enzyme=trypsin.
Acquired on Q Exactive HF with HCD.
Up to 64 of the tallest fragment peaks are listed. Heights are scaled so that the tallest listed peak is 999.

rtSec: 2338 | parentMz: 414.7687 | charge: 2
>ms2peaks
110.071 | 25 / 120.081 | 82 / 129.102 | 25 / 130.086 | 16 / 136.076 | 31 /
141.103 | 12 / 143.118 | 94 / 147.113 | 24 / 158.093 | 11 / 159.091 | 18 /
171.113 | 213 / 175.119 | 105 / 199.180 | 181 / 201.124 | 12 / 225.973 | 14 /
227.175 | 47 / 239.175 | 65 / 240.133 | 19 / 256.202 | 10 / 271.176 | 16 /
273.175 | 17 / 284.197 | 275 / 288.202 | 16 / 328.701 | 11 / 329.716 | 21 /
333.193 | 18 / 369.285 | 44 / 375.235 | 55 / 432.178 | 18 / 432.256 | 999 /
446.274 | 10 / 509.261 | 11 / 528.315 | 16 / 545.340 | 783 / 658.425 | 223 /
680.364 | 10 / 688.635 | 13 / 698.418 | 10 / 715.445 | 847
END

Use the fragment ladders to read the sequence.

Neutral mass 827.523 Da (precursor m/z 414.7687, 2+).

y-ion ladder, read starting at the C-terminus, from H2O plus a proton (19.018):
y1 175.119: +156.101 = R
y2 288.202: +113.083 = L/I
y3 375.235: +87.033 = S
y4 432.256: +57.021 = G
y5 545.340: +113.084 = L/I
y6 658.425: +113.085 = L/I
y7 715.445: +57.020 = G
Delta mass, final y ion to intact peptide (MH+): 113.09 = L/I

b ladder (N-terminus first), start = proton (1.007):
b2 171.113: +170.106 = a gap that fits A + V, or G + L/I (order open)
b3 284.197: +113.084 = L/I

The matching peptide is LGLIGSIR; 827.523 Da is its calculated mass. Telling L from I takes more than these masses.

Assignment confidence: 99%
Peak labels: 143.12 (a2); 158.09 (y1-17); 171.11 (b2); 175.12 (y1); 199.18 (internal LI-28); 201.12 (internal SI); 227.18 (internal LI); 256.20 (a3); 271.18 (y2-17); 273.18 (y5^2+); 284.20 (b3); 288.20 (y2); 329.72 (y6^2+); 375.24 (y3); 432.26 (y4); 528.32 (y5-17); 545.34 (y5); 658.43 (y6); 698.42 (y7-17); 715.45 (y7)